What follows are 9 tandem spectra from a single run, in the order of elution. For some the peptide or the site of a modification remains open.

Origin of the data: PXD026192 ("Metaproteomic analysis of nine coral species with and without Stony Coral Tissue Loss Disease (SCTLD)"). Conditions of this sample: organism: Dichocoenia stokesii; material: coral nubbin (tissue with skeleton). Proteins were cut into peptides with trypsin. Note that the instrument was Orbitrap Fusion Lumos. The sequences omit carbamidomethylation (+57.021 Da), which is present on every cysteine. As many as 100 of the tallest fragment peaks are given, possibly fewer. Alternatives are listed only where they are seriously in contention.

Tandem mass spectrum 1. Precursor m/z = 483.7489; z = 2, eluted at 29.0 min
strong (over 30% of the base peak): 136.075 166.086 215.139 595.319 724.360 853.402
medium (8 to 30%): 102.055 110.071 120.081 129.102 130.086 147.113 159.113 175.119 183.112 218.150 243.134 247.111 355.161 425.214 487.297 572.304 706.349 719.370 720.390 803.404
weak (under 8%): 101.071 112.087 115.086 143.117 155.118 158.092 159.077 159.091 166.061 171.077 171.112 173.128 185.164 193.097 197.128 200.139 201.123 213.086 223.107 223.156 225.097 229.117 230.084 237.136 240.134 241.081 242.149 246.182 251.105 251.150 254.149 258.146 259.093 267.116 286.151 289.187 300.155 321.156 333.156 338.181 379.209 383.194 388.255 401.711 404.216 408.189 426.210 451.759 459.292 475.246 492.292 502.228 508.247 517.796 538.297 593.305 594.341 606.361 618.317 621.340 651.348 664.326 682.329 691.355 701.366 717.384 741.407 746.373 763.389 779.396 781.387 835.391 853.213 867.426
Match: IEEGLSYR
ID confidence: confident
Modifications: none | Chemical formula: C42H67N11O15 | Monoisotopic mass: 965.4818 Da | Precursor error: +1.5 ppm | Share of listed intensity explained: 50%
Fragment matches: y6 (724.36) | y7 (853.40) | a2 (215.14) | Imm-Y (136.08) | y5 (595.32) | b2 (243.13) | y1 (175.12) | y3 (425.21) | Imm-E (102.06) | y6-H2O (706.35) | internal LS-H2O (183.11) | y7-H2O (835.39) | internal LS-CO (173.13) | internal LS (201.12) | y3-NH3 (408.19) | internal GL-CO (143.12) | internal GLS-H2O (240.13) | y1-NH3 (158.09) | y2 (338.18) | y2-NH3 (321.16) | y4 (538.30) | internal EE-H2O (241.08) | internal GL (171.11) | internal SY-CO (223.11) | Imm-R-NH3 (112.09) | internal SY (251.11) | internal GLS (258.15) | internal EE (259.09) | internal EGL (300.16)

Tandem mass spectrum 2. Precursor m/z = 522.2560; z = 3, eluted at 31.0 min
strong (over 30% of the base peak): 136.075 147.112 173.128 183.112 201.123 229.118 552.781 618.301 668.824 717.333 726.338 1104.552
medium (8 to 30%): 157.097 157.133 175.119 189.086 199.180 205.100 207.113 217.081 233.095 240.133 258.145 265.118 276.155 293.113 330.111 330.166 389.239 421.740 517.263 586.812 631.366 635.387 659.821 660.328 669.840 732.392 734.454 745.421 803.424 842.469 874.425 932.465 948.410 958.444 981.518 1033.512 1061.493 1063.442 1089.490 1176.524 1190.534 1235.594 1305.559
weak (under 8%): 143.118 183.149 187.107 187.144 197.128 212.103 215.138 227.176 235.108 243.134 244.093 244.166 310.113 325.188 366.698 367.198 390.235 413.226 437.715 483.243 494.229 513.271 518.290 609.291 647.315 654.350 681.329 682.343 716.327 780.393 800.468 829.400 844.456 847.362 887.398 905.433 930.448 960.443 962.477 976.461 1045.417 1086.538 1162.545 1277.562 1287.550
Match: IDTMEETGEWIIK
ID confidence: possible
Fragment matches: y11++ (668.82) | y12++ (726.34) | a2 (201.12) | y1 (147.11) | y9++ (552.78) | y10++ (618.30) | y12-H2O++ (717.33) | y9 (1104.55) | b2 (229.12) | internal TM-CO (205.10) | b11 (1305.56) | internal II-CO (199.18) | internal DT (217.08) | y6 (745.42) | y10 (1235.59) | y11-H2O++ iso1 (660.33) | b3 (330.17) | internal DT-CO (189.09) | internal TM (233.10) | y11-H2O++ (659.82) | y3++ (187.14) | b11-H2O (1287.55) | y9-H2O (1086.54) | a11 (1277.56) | internal II (227.18) | y10-H2O++ (609.29)

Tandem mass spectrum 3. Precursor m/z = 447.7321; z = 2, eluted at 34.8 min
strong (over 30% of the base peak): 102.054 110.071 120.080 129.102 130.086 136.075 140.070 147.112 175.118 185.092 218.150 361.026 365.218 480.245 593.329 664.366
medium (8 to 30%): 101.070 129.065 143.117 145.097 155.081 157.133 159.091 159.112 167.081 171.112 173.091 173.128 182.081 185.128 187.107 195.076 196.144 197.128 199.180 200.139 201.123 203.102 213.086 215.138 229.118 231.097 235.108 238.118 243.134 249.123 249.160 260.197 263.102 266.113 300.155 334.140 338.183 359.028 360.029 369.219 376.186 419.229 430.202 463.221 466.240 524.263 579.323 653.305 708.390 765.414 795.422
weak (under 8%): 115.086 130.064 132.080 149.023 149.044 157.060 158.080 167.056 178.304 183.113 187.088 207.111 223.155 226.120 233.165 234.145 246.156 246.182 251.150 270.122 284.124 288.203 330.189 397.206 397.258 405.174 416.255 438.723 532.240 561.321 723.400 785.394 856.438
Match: ETALDFAK
ID confidence: confident
Modifications: none | Chemical formula: C40H63N9O14 | Monoisotopic mass: 893.4494 Da | Precursor error: +0.2 ppm | Share of listed intensity explained: 42%
Fragment matches: y4 (480.25) | Imm-F (120.08) | y1 (147.11) | y1-H2O (129.10) | y5 (593.33) | y6 (664.37) | y3 (365.22) | y2 (218.15) | y1-NH3 (130.09) | a1 (102.05) | internal ALD (300.16) | b2-H2O (213.09) | y2-H2O (200.14) | a2 (203.10) | y2-NH3 (201.12) | y4-NH3 (463.22) | internal DFA (334.14) | b2 (231.10) | internal LDF (376.19) | y7 (765.41) | b3-H2O (284.12) | precursor-H2O++ (438.72) | b4-H2O (397.21)

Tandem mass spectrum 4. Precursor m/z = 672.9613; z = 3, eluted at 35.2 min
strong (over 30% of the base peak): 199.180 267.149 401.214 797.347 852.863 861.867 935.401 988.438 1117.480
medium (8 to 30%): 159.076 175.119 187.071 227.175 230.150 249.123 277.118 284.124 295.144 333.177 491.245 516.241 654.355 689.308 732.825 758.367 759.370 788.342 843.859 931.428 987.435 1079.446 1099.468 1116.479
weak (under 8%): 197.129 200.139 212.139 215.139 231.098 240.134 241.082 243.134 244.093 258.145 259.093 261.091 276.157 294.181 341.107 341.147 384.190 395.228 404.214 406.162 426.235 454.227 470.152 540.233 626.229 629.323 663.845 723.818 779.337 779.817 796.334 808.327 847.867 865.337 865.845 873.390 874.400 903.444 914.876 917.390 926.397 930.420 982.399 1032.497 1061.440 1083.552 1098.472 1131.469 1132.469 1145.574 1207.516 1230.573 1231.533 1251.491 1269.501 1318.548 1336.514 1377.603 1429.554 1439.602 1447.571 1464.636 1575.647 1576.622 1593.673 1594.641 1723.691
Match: not identified

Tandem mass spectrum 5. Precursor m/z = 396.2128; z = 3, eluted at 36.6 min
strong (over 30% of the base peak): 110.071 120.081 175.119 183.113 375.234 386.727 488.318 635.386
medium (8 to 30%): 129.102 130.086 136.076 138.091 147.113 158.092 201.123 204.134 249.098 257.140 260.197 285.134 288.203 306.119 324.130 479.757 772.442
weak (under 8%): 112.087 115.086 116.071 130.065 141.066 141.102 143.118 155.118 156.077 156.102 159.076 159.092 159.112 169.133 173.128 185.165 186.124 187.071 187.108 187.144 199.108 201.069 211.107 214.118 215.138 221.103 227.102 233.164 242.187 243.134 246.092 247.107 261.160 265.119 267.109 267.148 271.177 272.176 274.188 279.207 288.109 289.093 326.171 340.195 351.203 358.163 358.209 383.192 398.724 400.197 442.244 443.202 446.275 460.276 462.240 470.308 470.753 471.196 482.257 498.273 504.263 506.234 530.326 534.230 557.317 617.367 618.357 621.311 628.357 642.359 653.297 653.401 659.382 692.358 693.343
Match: EVGEHFLSIR
ID confidence: confident
Modifications: none | Chemical formula: C53H83N15O16 | Monoisotopic mass: 1185.6142 Da | Precursor error: +2.0 ppm | Share of listed intensity explained: 57%
Fragment matches: y5 (635.39) | Imm-H (110.07) | y4 (488.32) | Imm-F (120.08) | y3 (375.23) | y6++ (386.73) | y1 (175.12) | a2 (201.12) | internal GEH (324.13) | internal GEH-H2O (306.12) | y6 (772.44) | y8++ (479.76) | internal HF-CO (257.14) | y2 (288.20) | internal HF (285.13) | y1-NH3 (158.09) | internal EH-H2O (249.10) | b5-H2O (534.23) | b2-H2O (211.11) | internal EH (267.11) | y5-NH3 (618.36) | y3-NH3 (358.21) | internal GE-CO (159.08) | internal GE (187.07) | y2-NH3 (271.18) | internal FL-CO (233.16) | internal GEHF (471.20) | y7-H2O++ (442.24) | y4-H2O (470.31) | internal FL (261.16) | y8-H2O++ (470.75) | Imm-R-NH3 (112.09)

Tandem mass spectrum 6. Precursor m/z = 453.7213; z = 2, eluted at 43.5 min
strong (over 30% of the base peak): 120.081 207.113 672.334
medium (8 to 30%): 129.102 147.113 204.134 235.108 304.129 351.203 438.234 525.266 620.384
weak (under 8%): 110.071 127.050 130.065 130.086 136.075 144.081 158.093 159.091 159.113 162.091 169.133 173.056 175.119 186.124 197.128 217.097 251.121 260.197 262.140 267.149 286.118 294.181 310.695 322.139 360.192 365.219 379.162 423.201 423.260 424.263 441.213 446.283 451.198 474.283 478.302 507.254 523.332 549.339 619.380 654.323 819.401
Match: FSFSYQK
ID confidence: likely
Fragment matches: a2 (207.11) | y5 (672.33) | Imm-F (120.08) | y4 (525.27) | b2 (235.11) | y3 (438.23) | internal SFS-H2O (304.13) | y1 (147.11) | y1-H2O (129.10) | y1-NH3 (130.09) | y5-H2O (654.32) | internal SFS (322.14) | Imm-Y (136.08) | b2-H2O (217.10) | b4-H2O (451.20) | internal SYQ (379.16) | y4-H2O (507.25)

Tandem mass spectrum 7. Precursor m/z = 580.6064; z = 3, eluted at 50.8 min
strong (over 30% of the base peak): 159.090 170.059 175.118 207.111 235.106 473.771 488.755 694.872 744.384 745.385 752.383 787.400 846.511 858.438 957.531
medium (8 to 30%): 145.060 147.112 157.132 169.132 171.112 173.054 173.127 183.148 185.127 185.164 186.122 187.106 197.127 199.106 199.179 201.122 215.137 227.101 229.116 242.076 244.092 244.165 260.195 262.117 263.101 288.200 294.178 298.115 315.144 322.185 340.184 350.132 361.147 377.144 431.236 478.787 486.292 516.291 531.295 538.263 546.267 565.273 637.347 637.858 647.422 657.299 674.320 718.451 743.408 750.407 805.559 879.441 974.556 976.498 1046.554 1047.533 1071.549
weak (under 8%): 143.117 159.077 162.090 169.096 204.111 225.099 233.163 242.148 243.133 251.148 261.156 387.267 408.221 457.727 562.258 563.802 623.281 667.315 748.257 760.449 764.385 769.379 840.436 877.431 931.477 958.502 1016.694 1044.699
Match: GDSFDFNVALQDHFK
ID confidence: confident
Modifications: none | Chemical formula: C79H110N20O25 | Monoisotopic mass: 1738.7951 Da | Precursor error: +1.3 ppm | Share of listed intensity explained: 17%
Fragment matches: y7 (858.44) | y6 (787.40) | b2 (173.05) | y1 (147.11) | y9 (1071.55) | y5 (674.32) | y4 (546.27) | y3 (431.24) | y5-NH3 (657.30) | a2 (145.06) | b3-H2O (242.08) | y2 (294.18) | y7-H2O (840.44)

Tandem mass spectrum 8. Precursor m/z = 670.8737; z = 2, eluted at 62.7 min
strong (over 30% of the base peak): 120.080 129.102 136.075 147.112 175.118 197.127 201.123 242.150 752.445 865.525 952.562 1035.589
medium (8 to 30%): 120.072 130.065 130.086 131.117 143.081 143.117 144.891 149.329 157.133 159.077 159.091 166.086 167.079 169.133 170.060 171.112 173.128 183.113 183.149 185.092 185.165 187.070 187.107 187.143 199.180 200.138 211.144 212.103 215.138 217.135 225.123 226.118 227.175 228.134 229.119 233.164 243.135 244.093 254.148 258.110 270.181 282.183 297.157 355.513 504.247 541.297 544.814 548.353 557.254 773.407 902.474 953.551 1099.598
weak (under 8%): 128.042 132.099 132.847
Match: AAVM(ox)SLGFLLFR
ID confidence: probable
Modifications: oxidation on M4 | Chemical formula: C63H101N15O15S | Monoisotopic mass: 1339.7322 Da | Precursor error: +0.5 ppm | Share of listed intensity explained: 33%
Fragment matches: Imm-F (120.08) | y8 (952.56) | y6 (752.45) | b3 (242.15) | y1 (175.12) | y7 (865.53) | y9-CH4SO (1035.59) | y9 (1099.60) | y9-H2O++ (541.30) | y4 (548.35) | b2 (143.08)

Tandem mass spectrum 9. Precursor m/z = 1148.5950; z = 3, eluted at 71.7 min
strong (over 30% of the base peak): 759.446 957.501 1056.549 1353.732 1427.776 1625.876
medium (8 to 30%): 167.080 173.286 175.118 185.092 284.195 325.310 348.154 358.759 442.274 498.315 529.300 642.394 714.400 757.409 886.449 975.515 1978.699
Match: none found